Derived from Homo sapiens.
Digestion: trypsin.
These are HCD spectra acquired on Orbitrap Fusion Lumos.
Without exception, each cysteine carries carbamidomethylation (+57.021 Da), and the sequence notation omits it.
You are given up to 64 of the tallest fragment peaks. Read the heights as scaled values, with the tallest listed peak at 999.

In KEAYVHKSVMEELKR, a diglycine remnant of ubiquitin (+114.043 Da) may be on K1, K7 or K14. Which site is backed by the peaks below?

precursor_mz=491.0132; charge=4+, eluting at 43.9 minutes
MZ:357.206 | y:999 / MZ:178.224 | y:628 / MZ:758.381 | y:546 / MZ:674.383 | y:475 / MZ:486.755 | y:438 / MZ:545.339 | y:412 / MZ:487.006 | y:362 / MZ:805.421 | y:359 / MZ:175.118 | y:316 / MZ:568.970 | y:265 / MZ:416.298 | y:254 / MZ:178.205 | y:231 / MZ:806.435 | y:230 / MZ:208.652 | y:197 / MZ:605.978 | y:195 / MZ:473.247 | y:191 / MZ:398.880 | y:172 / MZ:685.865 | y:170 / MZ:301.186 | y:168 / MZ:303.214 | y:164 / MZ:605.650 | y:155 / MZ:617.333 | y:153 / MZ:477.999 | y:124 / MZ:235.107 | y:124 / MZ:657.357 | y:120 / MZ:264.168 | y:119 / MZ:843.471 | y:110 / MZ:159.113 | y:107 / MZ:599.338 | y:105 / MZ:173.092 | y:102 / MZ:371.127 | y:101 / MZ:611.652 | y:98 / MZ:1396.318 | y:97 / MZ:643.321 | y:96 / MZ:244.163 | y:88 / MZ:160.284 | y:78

y14^3+ at 611.652, y9^2+ at 617.333 and y10^2+ at 685.865 will fit K7 but will not fit K1. Looking at y4 at 545.339, y5 at 674.383 and y6 at 805.421, the match is with K7, not with K14. site: K7 | peptide: KEAYVHK[+114.0429]SVMEELKR.

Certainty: confident, 98%
Fragment assignments: y1 (175.118) | y3^2+ (208.652) | AY internal (235.107) | y4-18^2+ (264.168) | a3 (301.186) | y2 (303.214) | y3 (416.298) | precursor-17^4+ (486.755) | precursor-17^4+ iso1 (487.006) | y4 (545.339) | y14^3+ (611.652) | y9^2+ (617.333) | y5-17 (657.357) | y5 (674.383) | y10^2+ (685.865) | y6 (805.421)